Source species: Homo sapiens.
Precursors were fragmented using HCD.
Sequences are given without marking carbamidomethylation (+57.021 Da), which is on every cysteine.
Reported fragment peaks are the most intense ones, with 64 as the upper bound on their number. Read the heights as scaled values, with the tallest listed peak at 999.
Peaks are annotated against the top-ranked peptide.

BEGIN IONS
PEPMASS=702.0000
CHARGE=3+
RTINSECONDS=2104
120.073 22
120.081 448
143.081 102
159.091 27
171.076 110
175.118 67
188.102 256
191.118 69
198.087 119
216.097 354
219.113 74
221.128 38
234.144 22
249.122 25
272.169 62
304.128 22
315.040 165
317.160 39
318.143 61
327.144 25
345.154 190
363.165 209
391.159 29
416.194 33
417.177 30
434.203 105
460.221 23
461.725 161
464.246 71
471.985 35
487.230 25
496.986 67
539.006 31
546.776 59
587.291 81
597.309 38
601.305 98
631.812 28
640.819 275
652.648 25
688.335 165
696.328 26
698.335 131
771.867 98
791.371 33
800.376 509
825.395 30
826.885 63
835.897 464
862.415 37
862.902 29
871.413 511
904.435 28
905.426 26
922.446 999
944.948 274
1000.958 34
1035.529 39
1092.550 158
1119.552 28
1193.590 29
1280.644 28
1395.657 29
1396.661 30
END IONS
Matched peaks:
175.118 → y1
464.246 → y4
601.305 → y5
688.335 → y6
825.395 → y7
922.446 → y8
461.725 → y8 2+
1035.529 → y9
1092.550 → y10
546.776 → y10 2+
1193.590 → y11
640.819 → y12 2+
1395.657 → y13
698.335 → y13 2+
771.867 → y14 2+
800.376 → y15 2+
835.897 → y16 2+
871.413 → y17 2+
944.948 → y18 2+
216.097 → b2
363.165 → b3
434.203 → b4
904.435 → y8-H2O
905.426 → y8-NH3
631.812 → y12-H2O 2+
791.371 → y15-H2O 2+
826.885 → y16-H2O 2+
862.415 → y17-H2O 2+
862.902 → y17-NH3 2+
198.087 → b2-H2O
345.154 → b3-H2O
416.194 → b4-H2O
417.177 → b4-NH3
487.230 → b5-H2O
188.102 → a2
696.328 → precursor-NH3 3+
143.081 → internal AA
191.118 → internal FA-CO
219.113 → internal FA
221.128 → internal TF-CO
249.122 → internal TF
391.159 → internal AGFN[+0.9840]
120.081 → immonium F
1396.661 → y13 iso1
Best candidate: NTFAAGFN[+0.9840]STGLPHSHSTTR
Estimated confidence: firm, 99%
Mods: deamidation on N8
Monoisotopic mass: 2102.9770 Da
Error: +0.6 ppm
Source protein: Neuroligin-3 (NLGN3, Q9NZ94)
Protein positions: 828-847
Species: Homo sapiens